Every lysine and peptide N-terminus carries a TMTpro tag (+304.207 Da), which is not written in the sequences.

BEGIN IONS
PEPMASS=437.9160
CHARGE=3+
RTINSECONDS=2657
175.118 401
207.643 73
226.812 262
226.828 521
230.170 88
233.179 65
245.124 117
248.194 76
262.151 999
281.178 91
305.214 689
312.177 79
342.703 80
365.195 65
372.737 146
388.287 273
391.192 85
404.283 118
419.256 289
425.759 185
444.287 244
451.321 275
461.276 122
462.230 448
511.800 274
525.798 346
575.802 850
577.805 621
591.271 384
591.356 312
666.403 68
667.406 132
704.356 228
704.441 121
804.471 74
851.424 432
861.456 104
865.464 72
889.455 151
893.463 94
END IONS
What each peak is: y1 at 175.118; y2 at 262.151; y3 at 391.192; y4 at 462.230; y5 at 591.271; y6 at 704.356; y7 at 851.424; b4(2+) at 425.759; b5(2+) at 461.276; b6(2+) at 525.798; y2-17 at 245.124; b2-17 at 591.356; b3-17 at 704.441; tag ion at 305.214
Plausible peptides: {"RFLEAESR": "99%"}
Modified residues: only the fixed ones
Monoisotopic mass: 1310.7267 Da
Precursor error: -0.4 ppm
Bond coverage: 7 of 7
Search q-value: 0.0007
Order taken from the database: none

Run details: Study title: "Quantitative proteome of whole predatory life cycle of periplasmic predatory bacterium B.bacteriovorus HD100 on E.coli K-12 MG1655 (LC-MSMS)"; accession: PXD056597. The specimen is from Bdellovibrio bacteriovorus HD100. Recorded for this sample: strain: HD100 and K-12 MG1655; material: cell pellet; genotype: wild type; medium: Ca/HEPES buffer. Protease used: trypsin. Mass spectrometer: Orbitrap Fusion Lumos.